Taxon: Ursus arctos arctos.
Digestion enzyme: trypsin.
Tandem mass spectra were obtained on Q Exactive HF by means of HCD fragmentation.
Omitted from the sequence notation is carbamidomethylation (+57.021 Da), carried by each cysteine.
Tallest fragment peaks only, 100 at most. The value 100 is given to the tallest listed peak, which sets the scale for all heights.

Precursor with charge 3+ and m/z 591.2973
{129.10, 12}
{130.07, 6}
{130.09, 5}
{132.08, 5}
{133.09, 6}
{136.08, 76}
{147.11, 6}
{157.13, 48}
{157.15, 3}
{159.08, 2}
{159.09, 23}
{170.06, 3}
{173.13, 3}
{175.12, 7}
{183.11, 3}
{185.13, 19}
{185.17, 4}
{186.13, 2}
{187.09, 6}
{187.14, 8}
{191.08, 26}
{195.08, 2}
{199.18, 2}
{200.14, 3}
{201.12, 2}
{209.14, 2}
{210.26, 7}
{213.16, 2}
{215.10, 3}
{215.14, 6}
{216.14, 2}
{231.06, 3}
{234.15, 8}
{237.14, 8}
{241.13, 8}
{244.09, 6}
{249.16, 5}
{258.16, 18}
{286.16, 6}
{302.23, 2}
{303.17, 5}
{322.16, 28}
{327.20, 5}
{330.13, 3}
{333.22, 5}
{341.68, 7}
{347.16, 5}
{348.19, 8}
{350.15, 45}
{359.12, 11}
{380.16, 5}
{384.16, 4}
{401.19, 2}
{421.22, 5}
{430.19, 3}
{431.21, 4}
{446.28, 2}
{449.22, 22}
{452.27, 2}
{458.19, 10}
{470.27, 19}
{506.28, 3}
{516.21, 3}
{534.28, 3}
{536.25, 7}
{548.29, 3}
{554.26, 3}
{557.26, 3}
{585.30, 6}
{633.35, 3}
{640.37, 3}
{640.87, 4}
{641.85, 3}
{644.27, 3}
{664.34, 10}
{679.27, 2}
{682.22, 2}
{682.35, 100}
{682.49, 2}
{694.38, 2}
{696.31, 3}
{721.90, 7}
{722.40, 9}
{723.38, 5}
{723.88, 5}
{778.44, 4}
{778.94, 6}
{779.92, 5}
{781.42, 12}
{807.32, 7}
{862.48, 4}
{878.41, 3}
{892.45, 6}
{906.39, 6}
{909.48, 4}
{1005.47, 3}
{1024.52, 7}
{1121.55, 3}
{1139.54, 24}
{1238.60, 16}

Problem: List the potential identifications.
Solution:
1. ALYWVDDQVPDHVSK	0.99

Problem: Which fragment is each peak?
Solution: 147.11 y1, 234.15 y2, 333.22 y3, 470.27 y4, 585.30 y5, 682.35 y6, 341.68 y6^2, 781.42 y7, 909.48 y8, 1024.52 y9, 1139.54 y10, 1238.60 y11, 185.13 b2, 348.19 b3, 534.28 b4, 129.10 y1-18, 130.09 y1-17, 216.14 y2-18, 452.27 y4-18, 664.34 y6-18, 892.45 y8-17, 157.13 a2, 506.28 a4, 209.14 int(HV-28), 215.10 int(VD), 231.06 int(DD), 237.14 int(HV), 244.09 int(DQ), 258.16 int(WV-28), 286.16 int(WV), 322.16 int(YW-28), 330.13 int(VDD), 350.15 int(YW), 359.12 int(DDQ), 401.19 int(WVD), 449.22 int(YWV), 458.19 int(VDDQ), 516.21 int(WVDD), 536.25 int(PDHVS), 136.08 immonium Y, 159.09 immonium W